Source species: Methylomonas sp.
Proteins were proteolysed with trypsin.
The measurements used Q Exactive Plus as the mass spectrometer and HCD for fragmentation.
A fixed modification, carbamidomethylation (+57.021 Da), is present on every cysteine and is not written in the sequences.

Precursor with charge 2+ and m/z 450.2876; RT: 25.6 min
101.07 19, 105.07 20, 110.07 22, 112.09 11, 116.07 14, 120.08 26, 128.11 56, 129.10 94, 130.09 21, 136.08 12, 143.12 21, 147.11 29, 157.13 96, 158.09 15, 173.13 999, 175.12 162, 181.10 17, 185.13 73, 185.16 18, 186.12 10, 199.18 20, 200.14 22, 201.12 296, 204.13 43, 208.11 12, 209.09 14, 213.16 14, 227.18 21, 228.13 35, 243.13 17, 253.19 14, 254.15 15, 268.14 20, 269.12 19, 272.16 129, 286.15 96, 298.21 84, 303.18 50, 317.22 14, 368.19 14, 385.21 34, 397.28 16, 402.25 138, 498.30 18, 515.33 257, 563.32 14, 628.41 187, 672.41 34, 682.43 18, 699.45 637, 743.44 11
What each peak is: y1+ +R at 175.12 | y2+ +Q at 303.18 | y3+ +V at 402.25 | y4+ +L at 515.33 | y5+ +L at 628.41 | y6+ +A at 699.45 | b2+ +SI at 201.12 | b3+ +A at 272.16 | y1-NH3+ at 158.09 | y2-NH3+ at 286.15 | y4-NH3+ at 498.30 | y6-NH3+ at 682.43 | b3-H2O+ at 254.15 | a2+ at 173.13 | internal IA-CO at 157.13 | internal IA at 185.13 | internal LV-CO at 185.16 | internal LL-CO at 199.18 | internal VQ-CO at 200.14 | internal LV at 213.16 | internal LL at 227.18 | internal VQ at 228.13 | internal IAL at 298.21 | internal ALLV at 397.28 | imm. Q at 101.07 | imm. R-NH3 at 112.09
What it could be:
1) SIALLVQR - confident
Mods: none
Chemical formula: C40H74N12O11
Mass error: +0.7 ppm
Share of listed intensity explained: 85%
Backbone bonds with an ion: 6 of 7
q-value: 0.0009
Measured neutral mass: 898.561 Da